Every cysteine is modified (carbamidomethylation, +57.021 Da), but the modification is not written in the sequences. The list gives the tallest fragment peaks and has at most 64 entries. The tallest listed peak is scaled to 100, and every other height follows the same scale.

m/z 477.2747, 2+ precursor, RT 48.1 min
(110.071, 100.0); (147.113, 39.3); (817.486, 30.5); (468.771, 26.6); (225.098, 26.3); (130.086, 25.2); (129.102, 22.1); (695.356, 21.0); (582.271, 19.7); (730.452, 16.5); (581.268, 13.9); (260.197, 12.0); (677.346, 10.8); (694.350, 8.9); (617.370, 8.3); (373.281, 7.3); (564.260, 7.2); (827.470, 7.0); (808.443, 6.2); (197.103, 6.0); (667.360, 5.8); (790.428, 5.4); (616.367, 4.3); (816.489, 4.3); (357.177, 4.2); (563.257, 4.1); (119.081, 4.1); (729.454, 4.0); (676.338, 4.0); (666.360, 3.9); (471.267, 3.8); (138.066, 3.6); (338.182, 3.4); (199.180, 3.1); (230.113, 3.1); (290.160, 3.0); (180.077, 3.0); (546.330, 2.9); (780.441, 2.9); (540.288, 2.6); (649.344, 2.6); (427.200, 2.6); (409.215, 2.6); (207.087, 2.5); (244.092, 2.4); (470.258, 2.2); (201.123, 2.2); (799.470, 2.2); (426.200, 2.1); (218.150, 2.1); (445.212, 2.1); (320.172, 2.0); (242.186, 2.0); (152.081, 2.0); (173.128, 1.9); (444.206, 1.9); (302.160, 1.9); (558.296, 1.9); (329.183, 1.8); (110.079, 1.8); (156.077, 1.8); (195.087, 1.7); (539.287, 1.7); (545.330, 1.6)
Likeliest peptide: HSIAGDLLK (confidence 0.99)
Error: +0.7 ppm
Share of listed intensity explained: 58%
Bonds covered: 7 of 8
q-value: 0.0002
Source protein: Uncharacterized protein (RvY_05747-1, A0A1D1UZ42)
Protein positions: 148-156
Taxon: Ramazzottius varieornatus
Precursor neutral mass: 952.535 Da
Fragment assignments: 147.113 -> y1 +K, 260.197 -> y2 +L, 373.281 -> y3 +L, 545.330 -> y5 +GD, 616.367 -> y6 +A, 729.454 -> y7 +I, 816.489 -> y8 +S, 225.098 -> b2 +HS, 338.182 -> b3 +I, 409.215 -> b4 +A, 581.268 -> b6 +GD, 694.350 -> b7 +L, 129.102 -> y1-H2O, 130.086 -> y1-NH3, 242.186 -> y2-H2O, 207.087 -> b2-H2O, 320.172 -> b3-H2O, 563.257 -> b6-H2O, 676.338 -> b7-H2O, 197.103 -> a2, 666.360 -> a7, 173.128 -> int SI-CO, 201.123 -> int SI, 244.092 -> int AGD, 329.183 -> int SIAG, 357.177 -> int IAGD, 110.071 -> imm(H)

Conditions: The study covers Ramazzottius varieornatus and Hypsibius exemplaris. The sample: material: storage cells; treatment: starved 48 h. Peptides were generated by digestion with trypsin. The instrument in this experiment was Orbitrap Exploris 480; ions were fragmented by HCD.